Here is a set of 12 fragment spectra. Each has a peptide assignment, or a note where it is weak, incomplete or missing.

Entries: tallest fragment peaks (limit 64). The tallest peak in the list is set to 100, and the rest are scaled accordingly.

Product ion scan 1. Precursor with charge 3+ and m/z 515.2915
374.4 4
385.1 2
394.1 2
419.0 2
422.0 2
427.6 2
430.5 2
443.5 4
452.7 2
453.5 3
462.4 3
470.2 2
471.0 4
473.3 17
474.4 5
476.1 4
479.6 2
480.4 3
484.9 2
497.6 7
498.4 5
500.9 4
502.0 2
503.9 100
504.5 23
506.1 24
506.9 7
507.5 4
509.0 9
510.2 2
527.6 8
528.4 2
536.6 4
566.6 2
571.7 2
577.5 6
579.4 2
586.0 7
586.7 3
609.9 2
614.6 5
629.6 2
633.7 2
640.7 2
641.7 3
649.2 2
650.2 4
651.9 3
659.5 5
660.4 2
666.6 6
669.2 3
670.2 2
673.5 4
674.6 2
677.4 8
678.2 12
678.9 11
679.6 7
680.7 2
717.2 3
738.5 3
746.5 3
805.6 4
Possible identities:
  W(+3.99)GDKPVALSIVQAR, 0.85
Observed mass: 1542.853 Da
Order not shown by the fragments: G2-L8, S9-I10, Q12-R14
Fragment annotation: y3+ 374.4, y4+ 473.3, y4+ isotope 474.4, y10++ or b10-H2O++ 527.6, y6+ 673.5, y13++ 677.4

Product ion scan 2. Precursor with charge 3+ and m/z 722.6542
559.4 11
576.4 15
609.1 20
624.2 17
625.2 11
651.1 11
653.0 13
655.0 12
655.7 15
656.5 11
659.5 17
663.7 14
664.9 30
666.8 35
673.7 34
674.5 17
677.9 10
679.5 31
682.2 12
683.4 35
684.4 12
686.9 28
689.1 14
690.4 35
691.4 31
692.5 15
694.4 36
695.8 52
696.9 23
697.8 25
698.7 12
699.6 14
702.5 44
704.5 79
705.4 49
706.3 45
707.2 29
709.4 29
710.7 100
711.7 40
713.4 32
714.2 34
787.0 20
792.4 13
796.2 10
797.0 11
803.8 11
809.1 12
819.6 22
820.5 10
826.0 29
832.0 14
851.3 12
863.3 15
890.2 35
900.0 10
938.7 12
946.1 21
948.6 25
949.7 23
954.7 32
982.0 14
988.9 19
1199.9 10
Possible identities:
  EKEESKDEELEDQEQGDK picked at isotope +1, 0.40
Observed mass: 2164.941 Da (M+1 peak)
Fragment annotation: y5+ 576.4, b11++ or b17+++ 673.7, y17+++ 679.5, y6+ 704.5, b6-H2O+ 713.4, y15++ 890.2, y8+ 948.6, y16++ 954.7

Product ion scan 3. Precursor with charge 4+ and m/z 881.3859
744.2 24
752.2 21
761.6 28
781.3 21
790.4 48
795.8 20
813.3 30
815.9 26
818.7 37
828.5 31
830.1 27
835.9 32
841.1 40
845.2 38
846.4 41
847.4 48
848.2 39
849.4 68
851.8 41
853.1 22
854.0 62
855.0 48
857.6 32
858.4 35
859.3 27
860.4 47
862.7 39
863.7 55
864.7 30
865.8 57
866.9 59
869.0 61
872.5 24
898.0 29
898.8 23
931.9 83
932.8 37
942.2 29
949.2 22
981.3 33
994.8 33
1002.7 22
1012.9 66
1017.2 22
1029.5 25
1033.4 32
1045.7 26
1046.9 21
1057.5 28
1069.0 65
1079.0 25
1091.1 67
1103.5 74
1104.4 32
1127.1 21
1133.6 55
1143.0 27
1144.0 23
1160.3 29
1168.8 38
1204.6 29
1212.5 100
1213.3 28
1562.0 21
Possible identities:
  HDTDETSSTETLDEVDGGESHHPEVSLEPSER picked at isotope +1, 0.30
Observed mass: 3521.514 Da (M+1 peak)
Fragment annotation: b14++ 781.3, y18++ 981.3, y19++ or y9+ 1045.7, b10+ or y20++ 1103.5, b11+ 1204.6

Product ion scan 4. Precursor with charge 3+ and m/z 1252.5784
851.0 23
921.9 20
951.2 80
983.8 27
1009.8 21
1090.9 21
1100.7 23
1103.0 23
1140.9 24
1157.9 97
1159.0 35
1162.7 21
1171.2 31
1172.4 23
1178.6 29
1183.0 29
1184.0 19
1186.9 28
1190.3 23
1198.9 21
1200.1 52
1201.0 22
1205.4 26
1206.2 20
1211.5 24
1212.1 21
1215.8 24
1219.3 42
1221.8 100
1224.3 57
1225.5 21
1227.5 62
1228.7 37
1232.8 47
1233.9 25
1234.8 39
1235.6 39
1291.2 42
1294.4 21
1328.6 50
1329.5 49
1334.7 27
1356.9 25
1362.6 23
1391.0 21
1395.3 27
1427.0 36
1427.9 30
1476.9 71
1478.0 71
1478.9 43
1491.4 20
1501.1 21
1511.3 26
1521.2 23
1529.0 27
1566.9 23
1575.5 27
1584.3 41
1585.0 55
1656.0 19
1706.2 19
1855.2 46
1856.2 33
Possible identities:
  ESSSVVADEPVVDQPDAEPVEVPEQ(+0.98)LAEDETTSEK, 0.25
  ESSSVVADEPVVDQ(+0.98)PDAEPVEVPEQLAEDETTSEK, 0.15
  ESSSVVADEPVVDQPDAEPVEVPEQLAEDETTSEK picked at isotope +1, 0.10
Observed mass: 3754.713 Da
Fragment annotation, assuming the first: b10-H2O+ 983.8, y9+ 1009.8, b21++ 1090.9, y21++ 1157.9, b12+ 1200.1, b12+ isotope 1201.0, y22++ 1221.8, y26++ 1427.0, y27++ 1491.4, y29++ 1584.3, y15+ 1706.2, b18+ 1855.2, b18+ isotope 1856.2

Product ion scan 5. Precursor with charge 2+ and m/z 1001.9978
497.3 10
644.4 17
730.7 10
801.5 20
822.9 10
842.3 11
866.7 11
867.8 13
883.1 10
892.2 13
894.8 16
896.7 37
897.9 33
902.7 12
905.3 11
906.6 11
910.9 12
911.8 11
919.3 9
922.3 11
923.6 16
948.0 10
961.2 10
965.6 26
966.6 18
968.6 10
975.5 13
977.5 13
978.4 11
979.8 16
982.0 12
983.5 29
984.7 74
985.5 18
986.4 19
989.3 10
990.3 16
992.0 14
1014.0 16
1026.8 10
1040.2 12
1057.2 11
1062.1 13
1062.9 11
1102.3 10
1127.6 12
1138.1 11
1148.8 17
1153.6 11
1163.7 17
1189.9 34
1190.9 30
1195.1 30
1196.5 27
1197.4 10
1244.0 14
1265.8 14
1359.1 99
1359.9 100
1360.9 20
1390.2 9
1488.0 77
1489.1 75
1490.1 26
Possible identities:
  DVNSVEPIFTVADFFSSK picked at isotope +1, 0.45
Observed mass: 2001.981 Da (M+1 peak)
Fragment annotation: b5-H2O+ 497.3, b6+ 644.4, y6+ 730.7, y7+ 801.5, y16++ 894.8, b9-NH3+ or y9-NH3+ 984.7, y10+ 1148.8, y12+ 1359.1, y13+ 1488.0, y13+ isotope 1489.1

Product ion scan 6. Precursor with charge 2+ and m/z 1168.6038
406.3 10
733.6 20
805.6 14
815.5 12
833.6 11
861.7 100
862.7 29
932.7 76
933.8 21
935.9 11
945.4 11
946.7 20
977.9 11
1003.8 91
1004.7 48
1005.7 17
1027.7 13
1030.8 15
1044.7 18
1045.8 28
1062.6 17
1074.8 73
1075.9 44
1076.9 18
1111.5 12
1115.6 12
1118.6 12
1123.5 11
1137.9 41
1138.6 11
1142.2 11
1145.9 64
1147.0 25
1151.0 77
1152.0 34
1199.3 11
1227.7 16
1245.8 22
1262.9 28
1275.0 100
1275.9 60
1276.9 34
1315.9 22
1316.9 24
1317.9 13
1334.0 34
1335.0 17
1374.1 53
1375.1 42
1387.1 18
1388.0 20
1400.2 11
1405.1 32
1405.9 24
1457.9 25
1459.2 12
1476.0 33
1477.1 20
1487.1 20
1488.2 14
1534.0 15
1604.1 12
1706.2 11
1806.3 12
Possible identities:
  QATTETW(+31.99)LVEAAAAGATILTGTK, 0.80
Observed mass: 2335.193 Da
Fragment annotation: y4+ 406.3, y7+ 733.6, b7-NH3+ 833.6, y9+ 861.7, y9+ isotope 862.7, y10+ 932.7, y10+ isotope 933.8, b8-NH3+ 946.7, y11+ 1003.8, y11+ isotope 1004.7, b9-H2O+ 1044.7, b9-NH3+ 1045.8, b9+ 1062.6, y12+ 1074.8, y12+ isotope 1075.9, y13+ 1145.9, y13+ isotope 1147.0, b11-NH3+ 1245.8, b11+ 1262.9, y14+ 1275.0, y14+ isotope 1275.9, b12-H2O+ 1315.9, b12-NH3+ 1316.9, b12-NH3+ isotope 1317.9, b12+ 1334.0, b12+ isotope 1335.0, y15+ 1374.1, y15+ isotope 1375.1, b13-H2O+ 1387.1, b13-NH3+ 1388.0, b13+ 1405.1, b14-H2O+ 1457.9, b14+ 1476.0, b14+ isotope 1477.1, y16+ 1487.1, y16+ isotope 1488.2, b16+ 1604.1, y18+ 1806.3

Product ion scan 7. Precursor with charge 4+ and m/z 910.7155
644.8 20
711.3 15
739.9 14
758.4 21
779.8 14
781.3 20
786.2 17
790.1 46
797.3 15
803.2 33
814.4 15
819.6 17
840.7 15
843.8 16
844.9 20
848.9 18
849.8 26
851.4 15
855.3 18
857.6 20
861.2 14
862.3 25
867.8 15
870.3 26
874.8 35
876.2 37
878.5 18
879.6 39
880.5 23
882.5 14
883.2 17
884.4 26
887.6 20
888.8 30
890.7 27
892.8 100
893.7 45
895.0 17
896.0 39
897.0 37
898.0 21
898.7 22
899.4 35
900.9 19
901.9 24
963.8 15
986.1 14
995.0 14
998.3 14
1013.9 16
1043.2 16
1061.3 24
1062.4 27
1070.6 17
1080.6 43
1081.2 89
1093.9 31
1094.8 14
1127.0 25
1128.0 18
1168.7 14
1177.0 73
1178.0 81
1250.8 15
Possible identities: not identified
Observed mass: 3638.833 Da

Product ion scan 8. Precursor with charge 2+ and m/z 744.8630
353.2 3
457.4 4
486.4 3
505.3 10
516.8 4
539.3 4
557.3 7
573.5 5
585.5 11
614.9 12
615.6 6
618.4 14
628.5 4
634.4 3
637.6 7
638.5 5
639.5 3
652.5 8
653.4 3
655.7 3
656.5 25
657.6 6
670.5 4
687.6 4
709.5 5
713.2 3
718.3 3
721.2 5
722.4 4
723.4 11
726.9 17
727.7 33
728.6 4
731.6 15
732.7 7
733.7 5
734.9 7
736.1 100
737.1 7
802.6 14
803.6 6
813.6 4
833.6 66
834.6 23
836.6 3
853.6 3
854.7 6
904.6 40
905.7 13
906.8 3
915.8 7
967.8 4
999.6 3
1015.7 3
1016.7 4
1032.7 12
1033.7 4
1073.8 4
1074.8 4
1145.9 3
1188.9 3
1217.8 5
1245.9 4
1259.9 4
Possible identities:
  VDELQAPVM(+15.99)W(+31.99)PR, 0.90
Observed mass: 1487.711 Da
Order not shown by the fragments: V1-E3, P7-V8, P11-R12
Fragment annotation: b4+ 457.4, b5+ 585.5, y4+ 637.6, b6+ 656.5, b6+ isotope 657.6, prec-H2O++ 736.1, y6+ 833.6, y7+ 904.6, y7+ isotope 905.7, b9+ 999.6, y8-NH3+ 1015.7, y8+ 1032.7, y8+ isotope 1033.7, y9+ 1145.9, b10+ 1217.8

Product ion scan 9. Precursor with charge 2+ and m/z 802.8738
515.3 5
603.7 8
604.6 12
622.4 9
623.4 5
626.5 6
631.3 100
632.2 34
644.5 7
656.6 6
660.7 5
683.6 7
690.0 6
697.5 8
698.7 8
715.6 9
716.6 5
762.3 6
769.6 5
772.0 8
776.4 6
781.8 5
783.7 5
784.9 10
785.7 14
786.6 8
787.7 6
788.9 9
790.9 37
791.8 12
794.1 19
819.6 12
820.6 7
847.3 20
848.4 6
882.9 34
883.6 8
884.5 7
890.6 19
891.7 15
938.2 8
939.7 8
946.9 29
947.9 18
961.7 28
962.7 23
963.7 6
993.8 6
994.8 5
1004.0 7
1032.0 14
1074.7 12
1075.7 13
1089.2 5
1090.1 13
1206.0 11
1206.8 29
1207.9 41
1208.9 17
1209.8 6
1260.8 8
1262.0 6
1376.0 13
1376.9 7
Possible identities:
  TQDWLAAYW(+31.99)SGFK, 0.85
Observed mass: 1603.733 Da
Order not shown by the fragments: T1-D3, W9-K13
Fragment annotation: b5-H2O+ 626.5, y10++ 631.3, b5+ 644.5, y5+ 656.6, b6-H2O+ 697.5, b6+ 715.6, b6+ isotope 716.6, b7-NH3+ 769.6, b7+ 786.6, prec-H2O++ 794.1, y6+ 819.6, y6+ isotope 820.6, y7+ 890.6, y8+ 961.7, y9+ 1074.7, y10+ 1260.8, y10+ isotope 1262.0

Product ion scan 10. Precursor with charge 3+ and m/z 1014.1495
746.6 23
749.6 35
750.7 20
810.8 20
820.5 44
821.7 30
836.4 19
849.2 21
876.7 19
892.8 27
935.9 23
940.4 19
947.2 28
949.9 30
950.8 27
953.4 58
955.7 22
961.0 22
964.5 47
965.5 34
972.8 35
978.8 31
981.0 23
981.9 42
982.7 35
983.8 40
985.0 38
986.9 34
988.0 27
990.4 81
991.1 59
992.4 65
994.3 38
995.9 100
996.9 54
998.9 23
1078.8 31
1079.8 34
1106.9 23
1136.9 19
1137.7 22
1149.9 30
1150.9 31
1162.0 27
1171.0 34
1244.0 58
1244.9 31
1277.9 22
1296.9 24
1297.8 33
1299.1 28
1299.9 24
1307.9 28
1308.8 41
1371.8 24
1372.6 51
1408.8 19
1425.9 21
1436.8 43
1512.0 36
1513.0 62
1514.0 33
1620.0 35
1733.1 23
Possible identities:
  APEGAQFQEVSQELFNKEN(+0.98)GAEVFENK, 0.60
  APEGAQFQEVSQELFN(+0.98)KENGAEVFENK, 0.15
Observed mass: 3039.427 Da
Fragment annotation, assuming the first: y14++ 820.5, y7+ 836.4, y17++ 992.4, y19++ 1106.9, y10+ 1137.7, y20++ 1171.0, y24++ 1372.6, y25++ 1436.8

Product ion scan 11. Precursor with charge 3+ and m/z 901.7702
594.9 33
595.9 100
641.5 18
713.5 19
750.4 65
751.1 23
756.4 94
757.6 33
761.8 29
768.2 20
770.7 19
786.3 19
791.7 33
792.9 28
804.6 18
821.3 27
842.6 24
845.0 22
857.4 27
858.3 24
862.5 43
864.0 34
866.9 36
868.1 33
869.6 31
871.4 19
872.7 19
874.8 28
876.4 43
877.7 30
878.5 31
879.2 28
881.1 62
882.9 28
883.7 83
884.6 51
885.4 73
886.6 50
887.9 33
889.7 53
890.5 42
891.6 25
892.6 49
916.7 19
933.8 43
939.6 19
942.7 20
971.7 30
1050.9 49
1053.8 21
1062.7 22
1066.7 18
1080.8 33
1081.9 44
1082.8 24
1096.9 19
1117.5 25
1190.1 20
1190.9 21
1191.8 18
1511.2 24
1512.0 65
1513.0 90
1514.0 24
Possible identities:
  EEAPASQEKEPSVEQEATETVSAVR picked at isotope +2, 0.60
Observed mass: 2702.289 Da (M+2 peak)
Fragment annotation: b7+ 713.5, b14++ 756.4, y7+ 761.8, y22+++ 791.7, b8+ 842.6, y8+ 862.5, y16++ 866.9, y9-NH3+ 916.7, y9+ 933.8, a9+ 942.7, y10+ 1062.7, y11+ 1190.9, y11+ isotope 1191.8, b14+ 1512.0

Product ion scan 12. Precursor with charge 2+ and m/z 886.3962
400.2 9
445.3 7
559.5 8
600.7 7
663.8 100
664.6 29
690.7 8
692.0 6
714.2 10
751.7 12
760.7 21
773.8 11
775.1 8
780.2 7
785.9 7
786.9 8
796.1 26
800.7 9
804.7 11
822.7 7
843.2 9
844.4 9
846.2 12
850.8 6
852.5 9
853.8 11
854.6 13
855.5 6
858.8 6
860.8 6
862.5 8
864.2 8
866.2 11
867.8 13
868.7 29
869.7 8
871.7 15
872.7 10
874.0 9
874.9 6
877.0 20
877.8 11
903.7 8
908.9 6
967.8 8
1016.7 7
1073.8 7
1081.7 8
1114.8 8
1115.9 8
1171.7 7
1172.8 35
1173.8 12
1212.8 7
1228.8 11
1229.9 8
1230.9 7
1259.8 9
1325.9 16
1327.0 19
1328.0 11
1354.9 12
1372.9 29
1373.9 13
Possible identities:
  TALDEAGYHDVSIM(+15.99)AY, 0.99
Observed mass: 1770.778 Da
Cleavage: one end was not made by the enzyme
Order not shown by the fragments: T1-A2, L3-V11, S12-I13, M14-Y16
Fragment annotation: y3+ 400.2, y14++ 800.7, b11+ 1172.8, b11+ isotope 1173.8, b13+ 1372.9, b13+ isotope 1373.9

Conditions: Material from Selaginella moellendorffii was analysed. Digestion: trypsin. Measurements were performed with Orbitrap Fusion Lumos as the instrument. Fragments were measured at unit resolution, so match them within 0.5 m/z.